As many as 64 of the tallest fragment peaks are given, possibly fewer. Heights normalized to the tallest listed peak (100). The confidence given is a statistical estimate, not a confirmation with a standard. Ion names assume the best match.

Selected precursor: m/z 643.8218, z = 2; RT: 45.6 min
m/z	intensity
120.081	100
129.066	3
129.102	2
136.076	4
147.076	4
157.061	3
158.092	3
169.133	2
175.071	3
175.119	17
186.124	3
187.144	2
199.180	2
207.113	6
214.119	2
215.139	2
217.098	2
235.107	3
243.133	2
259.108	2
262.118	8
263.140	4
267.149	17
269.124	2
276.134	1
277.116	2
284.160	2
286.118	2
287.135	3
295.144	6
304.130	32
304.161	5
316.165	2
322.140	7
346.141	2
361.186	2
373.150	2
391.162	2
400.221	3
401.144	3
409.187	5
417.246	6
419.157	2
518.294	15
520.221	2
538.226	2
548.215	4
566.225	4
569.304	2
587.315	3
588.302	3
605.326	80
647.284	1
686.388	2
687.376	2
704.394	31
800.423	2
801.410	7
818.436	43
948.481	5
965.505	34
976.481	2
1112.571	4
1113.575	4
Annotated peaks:
| m/z | ion |
|---|---|
| 175.119 | y1 |
| 304.161 | y2 |
| 417.246 | y3 |
| 518.294 | y4 |
| 605.326 | y5 |
| 704.394 | y6 |
| 818.436 | y7 |
| 965.505 | y8 |
| 1112.571 | y9 |
| 175.071 | b2 |
| 322.140 | b3 |
| 158.092 | y1-17 |
| 287.135 | y2-17 |
| 400.221 | y3-17 |
| 587.315 | y5-18 |
| 588.302 | y5-17 |
| 686.388 | y6-18 |
| 800.423 | y7-18 |
| 801.410 | y7-17 |
| 948.481 | y8-17 |
| 157.061 | b2-18 |
| 304.130 | b3-18 |
| 566.225 | b5-17 |
| 147.076 | a2 |
| 186.124 | internal-NV-28 |
| 187.144 | internal-TL-28 |
| 207.113 | internal-SF-28 |
| 214.119 | internal-NV |
| 215.139 | internal-TL |
| 217.098 | internal-SF-18 |
| 235.107 | internal-SF |
| 243.133 | internal-LE |
| 262.118 | internal-FN |
| 267.149 | internal-FF-28 |
| 295.144 | internal-FF |
| 361.186 | internal-FNV |
| 409.187 | internal-FFN |
| 120.081 | F immonium |
| 1113.575 | y9 iso1 |
Best match: SSFFNVSTLER, 0.99
Chemical formula: C57H87N15O19
Precursor error: -0.9 ppm
Matched intensity: 89%
Cleavages seen: 9 of 10
Protein: Dedicator of cytokinesis protein 8 (DOCK8, Q8NF50)
Position in protein: 409-419
Taxon: Homo sapiens

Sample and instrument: The sample was taken from Homo sapiens. Spectra were acquired by HCD fragmentation.